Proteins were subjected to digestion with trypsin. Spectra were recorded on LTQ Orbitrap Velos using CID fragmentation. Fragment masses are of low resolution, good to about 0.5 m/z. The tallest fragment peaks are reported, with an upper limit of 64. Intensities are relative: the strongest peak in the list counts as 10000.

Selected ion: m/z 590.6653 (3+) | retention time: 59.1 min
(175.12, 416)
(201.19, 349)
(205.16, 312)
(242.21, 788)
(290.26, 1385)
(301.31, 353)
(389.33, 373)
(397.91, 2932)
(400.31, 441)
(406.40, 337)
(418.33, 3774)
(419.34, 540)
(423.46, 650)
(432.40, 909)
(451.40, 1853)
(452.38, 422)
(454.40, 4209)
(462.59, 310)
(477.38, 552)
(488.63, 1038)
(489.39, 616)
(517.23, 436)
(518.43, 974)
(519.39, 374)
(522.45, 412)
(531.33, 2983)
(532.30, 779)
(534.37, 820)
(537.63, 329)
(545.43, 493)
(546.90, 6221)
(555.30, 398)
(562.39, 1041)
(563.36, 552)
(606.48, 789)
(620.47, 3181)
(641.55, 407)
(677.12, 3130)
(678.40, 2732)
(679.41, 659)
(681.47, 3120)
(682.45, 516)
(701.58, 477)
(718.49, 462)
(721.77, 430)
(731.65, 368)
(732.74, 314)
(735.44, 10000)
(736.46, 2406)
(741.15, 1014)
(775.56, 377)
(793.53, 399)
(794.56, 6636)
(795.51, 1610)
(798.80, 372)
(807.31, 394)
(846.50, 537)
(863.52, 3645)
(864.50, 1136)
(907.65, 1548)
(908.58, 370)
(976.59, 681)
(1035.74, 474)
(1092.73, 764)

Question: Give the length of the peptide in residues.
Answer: The peptide is 13 residues long.

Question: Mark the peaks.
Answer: 175.12 is y1 +R, 290.26 is y2 +D, 418.33 is y3 +Q, 531.33 is y4 +I, 678.40 is y5 +F, 735.44 is y6 +G, 863.52 is y7 +Q, 432.40 is y7(2+), 976.59 is y8 +L, 488.63 is y8(2+), 545.43 is y9(2+) +L, 406.40 is b1 +[iTRAQ8plex]-T, 534.37 is b3 +GA, 681.47 is b4 +F, 794.56 is b5 +L, 397.91 is b5(2+), 907.65 is b6 +L, 454.40 is b6(2+), 1035.74 is b7 +Q, 518.43 is b7(2+), 1092.73 is b8 +G, 546.90 is b8(2+), 620.47 is b9(2+) +F, 677.12 is b10(2+) +I, 741.15 is b11(2+) +Q, 400.31 is y3-H2O, 846.50 is y7-NH3, 419.34 is y3+i, 532.30 is y4+i, 679.41 is y5+i, 682.45 is b4+i, 736.46 is y6+i, 795.51 is b5+i, 864.50 is y7+i, 908.58 is b6+i

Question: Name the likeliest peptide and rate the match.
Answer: {"[iTRAQ8plex]-TGAFLLQGFIQDR": "99%"}